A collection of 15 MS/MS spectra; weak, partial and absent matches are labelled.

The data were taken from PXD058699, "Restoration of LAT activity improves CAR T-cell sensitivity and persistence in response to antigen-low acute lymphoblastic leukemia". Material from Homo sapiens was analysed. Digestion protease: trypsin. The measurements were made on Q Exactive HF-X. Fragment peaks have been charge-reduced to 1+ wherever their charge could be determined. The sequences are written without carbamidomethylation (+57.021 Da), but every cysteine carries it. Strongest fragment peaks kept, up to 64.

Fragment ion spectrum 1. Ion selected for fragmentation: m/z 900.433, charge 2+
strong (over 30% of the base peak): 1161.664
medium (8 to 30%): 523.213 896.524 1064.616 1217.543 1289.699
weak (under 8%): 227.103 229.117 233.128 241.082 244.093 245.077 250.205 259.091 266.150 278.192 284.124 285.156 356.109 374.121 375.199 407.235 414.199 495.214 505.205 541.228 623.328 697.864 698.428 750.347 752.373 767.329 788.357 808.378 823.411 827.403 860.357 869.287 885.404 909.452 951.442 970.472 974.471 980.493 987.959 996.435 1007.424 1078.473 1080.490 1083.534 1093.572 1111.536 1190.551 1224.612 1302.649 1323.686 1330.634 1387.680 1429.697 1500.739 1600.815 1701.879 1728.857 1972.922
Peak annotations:
| m/z | ion |
|---|---|
| 375.20 | y3 |
| 698.43 | y6 |
| 896.52 | y8 |
| 1064.62 | y10 |
| 1161.66 | y11 |
| 541.23 | b6-H3PO4 |
| 227.10 | int PE |
| 266.15 | int PPA |
| 284.12 | int GPE |
Best hit: S[Phospho]STGPEPPAPTPLLAER, 50% / SST[Phospho]GPEPPAPTPLLAER, 25% / SS[Phospho]TGPEPPAPTPLLAER, 15%

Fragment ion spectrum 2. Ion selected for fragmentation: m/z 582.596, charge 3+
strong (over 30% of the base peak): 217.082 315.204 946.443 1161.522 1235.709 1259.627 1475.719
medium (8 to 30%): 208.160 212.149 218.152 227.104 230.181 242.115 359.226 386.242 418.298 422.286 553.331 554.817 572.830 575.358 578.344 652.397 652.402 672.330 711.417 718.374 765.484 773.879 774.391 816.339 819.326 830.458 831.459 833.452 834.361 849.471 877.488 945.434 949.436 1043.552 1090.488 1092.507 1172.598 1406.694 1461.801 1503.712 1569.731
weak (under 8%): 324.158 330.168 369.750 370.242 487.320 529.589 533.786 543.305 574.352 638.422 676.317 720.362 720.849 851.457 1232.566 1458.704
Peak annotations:
| m/z | ion |
|---|---|
| 218.15 | y2 |
| 315.20 | y3 |
| 386.24 | y4 |
| 1043.55 | y10 |
| 1172.60 | y11 |
| 1259.63 | y12 |
| 1406.69 | y13 |
| 1475.72 | y14-H3PO4 |
| 773.88 | y15-H3PO4++ |
| 242.12 | b3-H3PO4 |
Best hit: TAS[Phospho]FSESRADEVAPAK, 75% / T[Phospho]ASFSESRADEVAPAK, 20%

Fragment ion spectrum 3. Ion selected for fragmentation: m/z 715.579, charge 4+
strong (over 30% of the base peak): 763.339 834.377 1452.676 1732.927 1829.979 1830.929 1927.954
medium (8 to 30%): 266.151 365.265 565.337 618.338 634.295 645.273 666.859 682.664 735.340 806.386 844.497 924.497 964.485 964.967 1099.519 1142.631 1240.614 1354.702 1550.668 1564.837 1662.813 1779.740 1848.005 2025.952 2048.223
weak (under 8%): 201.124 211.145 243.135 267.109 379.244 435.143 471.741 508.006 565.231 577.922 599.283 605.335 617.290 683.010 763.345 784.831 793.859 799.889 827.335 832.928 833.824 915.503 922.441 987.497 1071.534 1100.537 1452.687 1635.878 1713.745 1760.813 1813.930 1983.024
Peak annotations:
| m/z | ion |
|---|---|
| 565.34 | y4 |
| 471.74 | y7++ |
| 1550.67 | y13 |
| 1760.81 | y15 |
| 964.97 | y17++ |
| 2025.95 | y18 |
| 634.30 | b5 |
| 763.34 | b6 |
| 834.38 | b7 |
| 1099.52 | b10 |
| 844.50 | y7-H3PO4 |
| 1240.61 | y11-H3PO4 |
| 1452.68 | y13-H3PO4 |
| 1662.81 | y15-H3PO4 |
| 1830.93 | y17-H3PO4 |
| 1927.95 | y18-H3PO4 |
| 964.49 | y18-H3PO4++ |
| 806.39 | a7 |
| 1071.53 | a10 |
| 211.15 | int PL |
| 266.15 | int APP |
Best hit: RDFTNEAPPAPLPDASAS[Phospho]PLS[Phospho]PHRR, 50% / RDFTNEAPPAPLPDAS[Phospho]ASPLS[Phospho]PHRR, 35%

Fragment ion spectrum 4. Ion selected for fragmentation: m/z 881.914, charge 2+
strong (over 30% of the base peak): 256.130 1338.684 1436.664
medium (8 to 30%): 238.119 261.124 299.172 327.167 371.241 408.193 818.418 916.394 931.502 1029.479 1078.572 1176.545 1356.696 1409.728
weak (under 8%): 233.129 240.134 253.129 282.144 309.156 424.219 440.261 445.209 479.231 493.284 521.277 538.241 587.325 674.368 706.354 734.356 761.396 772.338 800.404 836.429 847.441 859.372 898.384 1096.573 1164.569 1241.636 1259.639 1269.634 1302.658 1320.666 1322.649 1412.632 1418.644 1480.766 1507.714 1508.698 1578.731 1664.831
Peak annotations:
| m/z | ion |
|---|---|
| 371.24 | y3 |
| 538.24 | y4 |
| 772.34 | y6 |
| 859.37 | y7 |
| 916.39 | y8 |
| 1029.48 | y9 |
| 1176.55 | y10 |
| 1436.66 | y12 |
| 1507.71 | y13 |
| 1578.73 | y14 |
| 256.13 | b3 |
| 327.17 | b4 |
| 424.22 | b5 |
| 734.36 | b7 |
| 847.44 | b8 |
| 440.26 | y4-H3PO4 |
| 587.33 | y5-H3PO4 |
| 674.37 | y6-H3PO4 |
| 761.40 | y7-H3PO4 |
| 818.42 | y8-H3PO4 |
| 898.38 | y8-H2O |
| 931.50 | y9-H3PO4 |
| 1078.57 | y10-H3PO4 |
| 1241.64 | y11-H3PO4 |
| 1338.68 | y12-H3PO4 |
| 1418.64 | y12-H2O |
| 1409.73 | y13-H3PO4 |
| 1480.77 | y14-H3PO4 |
| 238.12 | b3-H2O |
| 309.16 | b4-H2O |
| 299.17 | a4 |
| 706.35 | a7 |
| 233.13 | int PY-CO |
| 240.13 | int PAA |
| 261.12 | int PY |
| 408.19 | int PYF |
| 479.23 | int APYF |
| 521.28 | int PYFL |
Best hit: SPAAPYFLGSSFS[Phospho]PVR, 99%

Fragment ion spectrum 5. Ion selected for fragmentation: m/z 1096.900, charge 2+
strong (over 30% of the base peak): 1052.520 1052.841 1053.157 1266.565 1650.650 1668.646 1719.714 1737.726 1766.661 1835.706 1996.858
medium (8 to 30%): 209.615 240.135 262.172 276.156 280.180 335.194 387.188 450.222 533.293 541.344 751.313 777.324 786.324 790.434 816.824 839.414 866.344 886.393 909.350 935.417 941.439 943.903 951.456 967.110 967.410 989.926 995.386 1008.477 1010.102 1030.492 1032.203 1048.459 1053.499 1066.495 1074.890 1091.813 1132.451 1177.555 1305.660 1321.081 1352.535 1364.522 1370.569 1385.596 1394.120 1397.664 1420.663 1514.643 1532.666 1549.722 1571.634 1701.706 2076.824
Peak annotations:
| m/z | ion |
|---|---|
| 335.19 | y3 |
| 450.22 | y4 |
| 751.31 | y7 |
| 866.34 | y8 |
| 995.39 | y9 |
| 1132.45 | y10 |
| 786.32 | y15-H3PO4++ |
| 1835.71 | y17-H3PO4 |
Best hit: SATPS[Phospho]PSSS[Phospho]VHEDEGDDTSK, 25% / S[Phospho]ATPSPSSS[Phospho]VHEDEGDDTSK, 15% / SATPS[Phospho]PSS[Phospho]SVHEDEGDDTSK, 10% / SATPS[Phospho]PS[Phospho]SSVHEDEGDDTSK, 10%

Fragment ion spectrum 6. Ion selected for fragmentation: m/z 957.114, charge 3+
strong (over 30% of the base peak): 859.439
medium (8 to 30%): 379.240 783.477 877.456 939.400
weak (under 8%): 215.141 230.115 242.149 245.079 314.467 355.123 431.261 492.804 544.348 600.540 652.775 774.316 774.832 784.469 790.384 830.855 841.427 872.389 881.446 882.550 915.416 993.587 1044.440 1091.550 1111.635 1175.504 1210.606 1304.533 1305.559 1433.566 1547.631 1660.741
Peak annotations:
| m/z | ion |
|---|---|
| 431.26 | y4 |
| 544.35 | y5 |
| 881.45 | y8 |
| 215.14 | b2 |
| 915.42 | b8 |
| 1044.44 | b9 |
| 1175.50 | b10 |
| 1304.53 | b11 |
| 652.78 | b11++ |
| 1433.57 | b12 |
| 1547.63 | b13 |
| 774.32 | b13++ |
| 1660.74 | b14 |
| 830.86 | b14++ |
| 1305.56 | b23++ |
| 783.48 | y8-H3PO4 |
| 882.55 | y9-H3PO4 |
| 1091.55 | y10-NH3 |
| 1111.64 | y11-H3PO4 |
| 872.39 | b15-H2O++ |
Best hit: ITNDAREDEMEENLTQVGS[Phospho]ILGNLK, 99%

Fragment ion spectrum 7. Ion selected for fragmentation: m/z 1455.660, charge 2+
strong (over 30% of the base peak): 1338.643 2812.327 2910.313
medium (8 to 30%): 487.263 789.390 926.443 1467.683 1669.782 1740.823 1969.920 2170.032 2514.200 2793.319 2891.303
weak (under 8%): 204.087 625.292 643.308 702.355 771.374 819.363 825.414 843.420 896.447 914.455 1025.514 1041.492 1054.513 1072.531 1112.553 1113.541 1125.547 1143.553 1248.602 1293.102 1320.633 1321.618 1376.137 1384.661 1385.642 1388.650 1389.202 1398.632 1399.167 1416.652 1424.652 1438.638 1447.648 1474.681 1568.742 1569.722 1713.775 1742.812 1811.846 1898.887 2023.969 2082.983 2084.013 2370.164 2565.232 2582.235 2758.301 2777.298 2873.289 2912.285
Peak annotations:
| m/z | ion |
|---|---|
| 487.26 | y4 |
| 702.36 | y7 |
| 789.39 | y8 |
| 926.44 | y9 |
| 1025.51 | y10 |
| 1112.55 | y11 |
| 1338.64 | y13 |
| 1467.68 | y14 |
| 1568.74 | y15 |
| 1669.78 | y16 |
| 1740.82 | y17 |
| 1811.85 | y18 |
| 1898.89 | y19 |
| 1969.92 | y20 |
| 2082.98 | y21 |
| 2170.03 | y22 |
| 2370.16 | y24 |
| 2514.20 | y26 |
| 771.37 | y8-H2O |
| 1320.63 | y13-H2O |
| 1321.62 | y13-NH3 |
| 1248.60 | y26-H2O++ |
| 643.31 | b7-H3PO4 |
| 843.42 | b9-H3PO4 |
| 914.46 | b10-H3PO4 |
| 1072.53 | b12-H3PO4 |
| 1143.55 | b13-H3PO4 |
| 1474.68 | b16-H3PO4 |
| 2023.97 | b21-H3PO4 |
| 2910.31 | precursor |
Best hit: T[Phospho]QSGSSLSLASAATTEPESVHSGGTPSQR, 70% / TQSGS[Phospho]SLSLASAATTEPESVHSGGTPSQR, 15% / TQS[Phospho]GSSLSLASAATTEPESVHSGGTPSQR, 10%

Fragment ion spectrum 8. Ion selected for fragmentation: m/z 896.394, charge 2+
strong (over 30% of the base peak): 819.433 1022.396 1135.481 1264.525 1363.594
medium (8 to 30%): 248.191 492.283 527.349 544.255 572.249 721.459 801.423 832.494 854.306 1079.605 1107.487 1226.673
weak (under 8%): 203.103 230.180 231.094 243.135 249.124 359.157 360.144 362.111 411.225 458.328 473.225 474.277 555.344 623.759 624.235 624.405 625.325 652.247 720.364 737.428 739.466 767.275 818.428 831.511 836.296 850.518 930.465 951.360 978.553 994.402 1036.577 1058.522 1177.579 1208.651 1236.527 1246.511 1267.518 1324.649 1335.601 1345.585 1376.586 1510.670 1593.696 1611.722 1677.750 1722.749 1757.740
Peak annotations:
| m/z | ion |
|---|---|
| 492.28 | y4 |
| 720.36 | y6 |
| 1376.59 | y11 |
| 1677.75 | y14 |
| 474.28 | y4-H2O |
Best hit: NPGFY[Phospho]VEANPMPTFK, 85% / NPGFYVEANPMPT[Phospho]FK, 5%

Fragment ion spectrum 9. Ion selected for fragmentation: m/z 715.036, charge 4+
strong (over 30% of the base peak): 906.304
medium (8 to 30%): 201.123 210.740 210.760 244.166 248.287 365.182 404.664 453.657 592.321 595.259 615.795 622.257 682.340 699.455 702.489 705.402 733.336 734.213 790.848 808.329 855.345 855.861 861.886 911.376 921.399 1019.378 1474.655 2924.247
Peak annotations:
| m/z | ion |
|---|---|
| 244.17 | y2 |
| 595.26 | y5 |
| 790.85 | y13++ |
| 855.35 | y14++ |
| 906.30 | b8 |
| 453.66 | b8++ |
| 1019.38 | b9 |
| 911.38 | y15-NH3++ |
| 622.26 | b6-H3PO4 |
| 808.33 | b8-H3PO4 |
| 404.66 | b8-H3PO4++ |
| 921.40 | b9-H3PO4 |
Best hit: TAHNS[Phospho]EADLEESFNEHELEPSS[Phospho]PK, 40% / T[Phospho]AHNSEADLEESFNEHELEPSS[Phospho]PK, 35% / TAHNS[Phospho]EADLEESFNEHELEPS[Phospho]SPK, 5% / T[Phospho]AHNSEADLEESFNEHELEPS[Phospho]SPK, 5%

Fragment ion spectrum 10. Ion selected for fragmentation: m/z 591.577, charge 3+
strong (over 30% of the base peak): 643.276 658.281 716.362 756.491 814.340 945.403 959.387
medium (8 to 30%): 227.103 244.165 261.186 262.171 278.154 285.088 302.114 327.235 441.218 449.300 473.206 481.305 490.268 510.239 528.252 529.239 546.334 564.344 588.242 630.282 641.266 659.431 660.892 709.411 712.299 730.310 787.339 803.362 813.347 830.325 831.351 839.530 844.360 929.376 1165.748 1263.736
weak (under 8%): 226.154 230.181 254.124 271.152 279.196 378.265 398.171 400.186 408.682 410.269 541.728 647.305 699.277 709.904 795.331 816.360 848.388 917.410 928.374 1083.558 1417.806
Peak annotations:
| m/z | ion |
|---|---|
| 244.17 | y2 |
| 588.24 | y4 |
| 814.34 | y6 |
| 929.38 | y7 |
| 271.15 | b2 |
| 529.24 | b4 |
| 658.28 | b5 |
| 844.36 | b6 |
| 959.39 | b7 |
| 226.15 | y2-H2O |
| 490.27 | y4-H3PO4 |
| 699.28 | y5-H2O |
| 716.36 | y6-H3PO4 |
| 254.12 | b2-NH3 |
| 630.28 | a5 |
| 816.36 | a6 |
Best hit: NREEEWDPEYT[Phospho]PK, 99%

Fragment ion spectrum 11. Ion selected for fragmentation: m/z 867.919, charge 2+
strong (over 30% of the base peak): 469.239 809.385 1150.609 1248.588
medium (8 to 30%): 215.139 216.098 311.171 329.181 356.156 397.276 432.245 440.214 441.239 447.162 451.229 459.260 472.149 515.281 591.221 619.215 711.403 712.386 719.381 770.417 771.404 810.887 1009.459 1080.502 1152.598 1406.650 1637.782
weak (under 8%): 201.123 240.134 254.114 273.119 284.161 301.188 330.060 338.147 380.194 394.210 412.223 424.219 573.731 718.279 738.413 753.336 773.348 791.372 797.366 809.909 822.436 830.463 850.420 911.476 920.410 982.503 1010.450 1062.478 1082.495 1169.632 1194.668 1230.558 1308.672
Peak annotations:
| m/z | ion |
|---|---|
| 432.25 | y4 |
| 809.39 | y7 |
| 1009.46 | y9 |
| 1080.50 | y10 |
| 1248.59 | y12 |
| 1406.65 | y14 |
| 216.10 | b3 |
| 329.18 | b4 |
| 515.28 | y5-H3PO4 |
| 711.40 | y7-H3PO4 |
| 791.37 | y7-H2O |
| 920.41 | y8-H2O |
| 911.48 | y9-H3PO4 |
| 1062.48 | y10-H2O |
| 1150.61 | y12-H3PO4 |
| 1308.67 | y14-H3PO4 |
| 311.17 | b4-H2O |
| 469.24 | b6-H2O |
| 301.19 | a4 |
| 240.13 | int PAA |
| 440.21 | int PAAAE |
Best hit: GSALGTPAAAEPVT[Phospho]PTSK, 85%

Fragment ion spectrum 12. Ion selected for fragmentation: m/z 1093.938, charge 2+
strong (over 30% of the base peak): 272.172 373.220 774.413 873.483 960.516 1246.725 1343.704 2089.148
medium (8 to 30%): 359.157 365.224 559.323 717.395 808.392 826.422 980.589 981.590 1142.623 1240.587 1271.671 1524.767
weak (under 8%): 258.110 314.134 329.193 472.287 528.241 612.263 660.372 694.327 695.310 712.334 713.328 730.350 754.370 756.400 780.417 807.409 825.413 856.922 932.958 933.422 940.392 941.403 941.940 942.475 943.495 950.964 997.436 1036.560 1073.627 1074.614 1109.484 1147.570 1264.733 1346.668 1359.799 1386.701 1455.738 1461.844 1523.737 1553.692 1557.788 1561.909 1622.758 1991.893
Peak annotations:
| m/z | ion |
|---|---|
| 272.17 | y2 |
| 373.22 | y3 |
| 472.29 | y4 |
| 559.32 | y5 |
| 660.37 | y6 |
| 717.40 | y7 |
| 774.41 | y8 |
| 873.48 | y9 |
| 960.52 | y10 |
| 1240.59 | y12 |
| 756.40 | y8-H2O |
| 943.50 | y10-NH3 |
| 1142.62 | y12-H3PO4 |
| 1271.67 | y13-H3PO4 |
| 1553.69 | y15-NH3 |
| 258.11 | b3-H3PO4 |
| 359.16 | b4-H3PO4 |
Best hit: TSS[Phospho]TCSNES[Phospho]LSVGGTSVTPR, 30% / TS[Phospho]STCSNES[Phospho]LSVGGTSVTPR, 30% / TSST[Phospho]CSNES[Phospho]LSVGGTSVTPR, 20% / T[Phospho]SSTCSNES[Phospho]LSVGGTSVTPR, 15%

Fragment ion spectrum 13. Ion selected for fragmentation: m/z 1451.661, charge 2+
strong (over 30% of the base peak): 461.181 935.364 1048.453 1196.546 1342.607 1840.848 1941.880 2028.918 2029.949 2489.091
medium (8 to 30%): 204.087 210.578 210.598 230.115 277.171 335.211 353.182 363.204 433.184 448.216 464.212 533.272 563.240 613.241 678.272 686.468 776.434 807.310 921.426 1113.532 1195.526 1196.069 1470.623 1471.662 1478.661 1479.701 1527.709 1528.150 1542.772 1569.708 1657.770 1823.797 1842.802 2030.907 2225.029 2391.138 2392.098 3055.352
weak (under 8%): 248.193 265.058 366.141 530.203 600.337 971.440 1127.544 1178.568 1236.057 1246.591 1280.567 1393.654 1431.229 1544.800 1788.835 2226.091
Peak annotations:
| m/z | ion |
|---|---|
| 448.22 | y4 |
| 563.24 | y5 |
| 678.27 | y6 |
| 807.31 | y7 |
| 935.36 | y8 |
| 1048.45 | y9 |
| 1195.53 | y10 |
| 1342.61 | y11 |
| 1470.62 | y12 |
| 1569.71 | y13 |
| 1840.85 | y16 |
| 1941.88 | y17 |
| 971.44 | y17++ |
| 2028.92 | y18 |
| 2489.09 | y22 |
| 1246.59 | b12 |
| 2225.03 | b20 |
| 1823.80 | y16-NH3 |
| 2391.14 | y22-H3PO4 |
| 1196.07 | y22-H3PO4++ |
| 1236.06 | y22-H2O++ |
| 776.43 | b8-H3PO4 |
| 230.12 | int TQ |
| 265.06 | int PS[Phospho] |
| 461.18 | int PS[Phospho]PV |
Best hit: ALTQPS[Phospho]PVSTPSSVQFFLQEDDSADR, 80% / ALT[Phospho]QPSPVSTPSSVQFFLQEDDSADR, 20%

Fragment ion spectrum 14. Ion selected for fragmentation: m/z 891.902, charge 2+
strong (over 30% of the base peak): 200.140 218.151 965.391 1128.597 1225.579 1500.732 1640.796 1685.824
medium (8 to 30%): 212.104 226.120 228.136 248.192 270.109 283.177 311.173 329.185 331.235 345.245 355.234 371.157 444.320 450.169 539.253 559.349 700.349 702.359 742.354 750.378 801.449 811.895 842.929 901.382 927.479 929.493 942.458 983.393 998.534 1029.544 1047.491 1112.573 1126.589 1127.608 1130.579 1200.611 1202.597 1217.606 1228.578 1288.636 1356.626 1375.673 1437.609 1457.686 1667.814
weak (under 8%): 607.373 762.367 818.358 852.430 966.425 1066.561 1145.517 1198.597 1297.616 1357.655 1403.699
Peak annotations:
| m/z | ion |
|---|---|
| 218.15 | y2 |
| 331.24 | y3 |
| 444.32 | y4 |
| 559.35 | y5 |
| 801.45 | y7 |
| 228.14 | b2 |
| 329.19 | b3 |
| 998.53 | y9-H3PO4 |
| 1112.57 | y10-H3PO4 |
| 1356.63 | y12-H3PO4 |
| 1437.61 | y12-NH3 |
| 1457.69 | y13-H3PO4 |
| 311.17 | b3-H2O |
| 200.14 | a2 |
Best hit: NLTEDNS[Phospho]QNQDLIAK, 90% / NLT[Phospho]EDNSQNQDLIAK, 5%

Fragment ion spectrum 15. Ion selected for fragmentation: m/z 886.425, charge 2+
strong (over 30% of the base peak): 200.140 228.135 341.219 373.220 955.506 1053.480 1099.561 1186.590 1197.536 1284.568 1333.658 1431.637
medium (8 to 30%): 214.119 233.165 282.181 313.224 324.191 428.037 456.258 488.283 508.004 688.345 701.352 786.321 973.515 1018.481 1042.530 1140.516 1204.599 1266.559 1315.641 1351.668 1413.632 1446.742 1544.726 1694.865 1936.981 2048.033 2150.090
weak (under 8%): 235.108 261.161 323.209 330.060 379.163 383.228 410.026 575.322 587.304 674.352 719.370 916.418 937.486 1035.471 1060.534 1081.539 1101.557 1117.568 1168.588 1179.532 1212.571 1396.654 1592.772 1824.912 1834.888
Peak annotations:
| m/z | ion |
|---|---|
| 373.22 | y3 |
| 786.32 | y6 |
| 1053.48 | y9 |
| 1140.52 | y10 |
| 1197.54 | y11 |
| 1284.57 | y12 |
| 1431.64 | y13 |
| 1544.73 | y14 |
| 228.14 | b2 |
| 341.22 | b3 |
| 488.28 | b4 |
| 575.32 | b5 |
| 719.37 | b7 |
| 456.26 | y4-H3PO4 |
| 688.35 | y6-H3PO4 |
| 955.51 | y9-H3PO4 |
| 1035.47 | y9-H2O |
| 1042.53 | y10-H3PO4 |
| 1099.56 | y11-H3PO4 |
| 1179.53 | y11-H2O |
| 1186.59 | y12-H3PO4 |
| 1266.56 | y12-H2O |
| 1333.66 | y13-H3PO4 |
| 1413.63 | y13-H2O |
| 1446.74 | y14-H3PO4 |
| 323.21 | b3-H2O |
| 324.19 | b3-NH3 |
| 200.14 | a2 |
| 313.22 | a3 |
| 233.17 | int LF-CO |
| 235.11 | int FS |
| 261.16 | int LF |
| 379.16 | int FSGS |
Best hit: NLLFSGSPAVTMT[Phospho]PTR, 98%